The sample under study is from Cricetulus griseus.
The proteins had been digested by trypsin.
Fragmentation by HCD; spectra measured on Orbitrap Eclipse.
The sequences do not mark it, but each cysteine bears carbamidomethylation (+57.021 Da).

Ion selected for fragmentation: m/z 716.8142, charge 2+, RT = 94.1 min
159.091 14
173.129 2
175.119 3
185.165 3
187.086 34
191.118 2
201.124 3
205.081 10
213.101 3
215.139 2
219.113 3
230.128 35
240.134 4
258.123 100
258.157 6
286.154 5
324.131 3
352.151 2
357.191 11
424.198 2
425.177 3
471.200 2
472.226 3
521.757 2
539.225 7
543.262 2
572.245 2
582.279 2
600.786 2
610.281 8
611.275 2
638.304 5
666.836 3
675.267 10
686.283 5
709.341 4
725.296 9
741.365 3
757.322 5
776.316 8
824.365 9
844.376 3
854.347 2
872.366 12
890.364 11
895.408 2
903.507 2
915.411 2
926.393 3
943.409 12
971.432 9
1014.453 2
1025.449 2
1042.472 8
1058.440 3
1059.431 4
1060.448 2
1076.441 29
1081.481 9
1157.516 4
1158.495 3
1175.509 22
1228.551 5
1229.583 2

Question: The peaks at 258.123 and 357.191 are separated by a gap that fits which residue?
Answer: The match is valine (V): gap 99.068, residue mass 99.068.

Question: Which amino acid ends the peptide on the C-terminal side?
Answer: Aspartate, symbol D.

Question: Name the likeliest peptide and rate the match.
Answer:
- AWVWNTHADFAD - confident

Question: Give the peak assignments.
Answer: 205.081 is y2, 352.151 is y3, 675.267 is y6, 776.316 is y7, 890.364 is y8, 1076.441 is y9, 1175.509 is y10, 258.123 is b2, 357.191 is b3, 895.408 is b7, 1081.481 is b9, 1228.551 is b10, 1058.440 is y9-18, 230.128 is a2, 191.118 is FA-28 internal, 219.113 is FA internal, 258.157 is WV-28 internal, 286.154 is WV internal, 324.131 is HAD internal, 425.177 is THAD internal, 471.200 is HADF internal, 159.091 is immonium W

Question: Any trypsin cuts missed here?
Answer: No site was missed.